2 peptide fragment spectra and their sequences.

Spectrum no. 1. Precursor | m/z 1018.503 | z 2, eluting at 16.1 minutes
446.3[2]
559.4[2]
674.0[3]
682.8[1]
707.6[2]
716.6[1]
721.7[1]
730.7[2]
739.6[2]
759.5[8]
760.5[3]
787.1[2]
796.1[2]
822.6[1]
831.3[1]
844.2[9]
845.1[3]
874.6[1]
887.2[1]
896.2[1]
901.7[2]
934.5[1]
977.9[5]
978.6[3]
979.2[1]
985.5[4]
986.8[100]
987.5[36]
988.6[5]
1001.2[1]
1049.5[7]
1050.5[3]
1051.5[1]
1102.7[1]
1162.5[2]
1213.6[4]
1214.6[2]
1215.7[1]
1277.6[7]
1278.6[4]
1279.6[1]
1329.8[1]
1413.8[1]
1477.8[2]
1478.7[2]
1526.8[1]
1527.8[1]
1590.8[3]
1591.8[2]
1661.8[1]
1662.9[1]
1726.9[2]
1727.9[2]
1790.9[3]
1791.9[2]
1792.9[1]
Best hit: SM[Oxidation]DNSRNLDLDSIIAEVK (high)
Chemical formula: C83H142N24O33S
From protein: Keratin, type II cytoskeletal 2 epidermal (KRT2, P35908)
Fragment assignments: 559.4 y5 | 759.5 y7 | 760.5 y7 isotope | 844.2 y15++ | 1049.5 b9 | 1050.5 b9 isotope | 1277.6 b11 | 1278.6 b11 isotope | 1477.8 b13 | 1478.7 b13 isotope | 1590.8 b14 | 1591.8 b14 isotope | 1661.8 b15 | 1662.9 b15 isotope | 1790.9 b16 | 1791.9 b16 isotope

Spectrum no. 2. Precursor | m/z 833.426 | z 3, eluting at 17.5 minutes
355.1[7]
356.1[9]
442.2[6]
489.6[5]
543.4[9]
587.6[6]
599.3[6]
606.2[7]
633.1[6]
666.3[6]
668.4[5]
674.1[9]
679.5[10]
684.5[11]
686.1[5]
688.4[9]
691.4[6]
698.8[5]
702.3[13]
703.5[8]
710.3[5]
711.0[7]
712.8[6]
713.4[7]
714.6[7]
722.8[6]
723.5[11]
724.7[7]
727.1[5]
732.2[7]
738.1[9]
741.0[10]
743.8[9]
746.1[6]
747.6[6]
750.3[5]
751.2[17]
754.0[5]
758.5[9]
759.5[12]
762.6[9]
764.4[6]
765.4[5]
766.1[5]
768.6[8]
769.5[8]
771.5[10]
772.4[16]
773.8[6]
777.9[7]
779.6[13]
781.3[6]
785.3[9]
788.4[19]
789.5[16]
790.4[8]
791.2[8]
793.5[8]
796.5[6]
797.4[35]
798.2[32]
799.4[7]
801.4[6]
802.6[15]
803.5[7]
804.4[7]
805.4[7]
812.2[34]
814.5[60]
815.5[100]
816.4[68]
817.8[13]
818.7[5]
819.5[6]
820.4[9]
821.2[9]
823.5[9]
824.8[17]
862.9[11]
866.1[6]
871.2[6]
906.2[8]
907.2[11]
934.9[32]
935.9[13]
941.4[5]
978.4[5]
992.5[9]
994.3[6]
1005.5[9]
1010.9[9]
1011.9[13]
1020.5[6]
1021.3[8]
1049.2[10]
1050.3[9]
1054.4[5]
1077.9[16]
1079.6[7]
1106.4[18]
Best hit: GGGGGGGGGDGSGSAGAIAAARPVLELTAR with an M+2 precursor (high)
Chemical formula: C101H170N36O38
From protein: COP1 (CHLRE_02g085050v5, A0A141CN33)
Fragment assignments: 684.5 y6-H2O | 702.3 y6 | 801.4 y7 | 812.2 b13-H2O | 862.9 y18++ | 906.2 y19++ | 934.9 y20++ | 992.5 y21++ | 1020.5 y22++ | 1049.2 y23++ | 1077.9 y24++ | 1106.4 y25++

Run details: The sample was obtained from Chlamydomonas reinhardtii. The study asks how light perception is linked to qE photoprotection in Chlamydomonas reinhardtii, focusing on the CONSTANS/NF-Y transcriptional complex and its regulation by the SPA1/COP1 E3 ubiquitin ligase. This run is a co-immunoprecipitation of UVR8–Venus–3xFLAG from UV-treated cells; an SDS-PAGE band was analysed by LC-MS/MS to identify interactors such as COP1 and SPA1. Digestion: trypsin. Precursors were fragmented using CID; instrument: LTQ Orbitrap. Expect fragment mass errors of up to 0.5 m/z.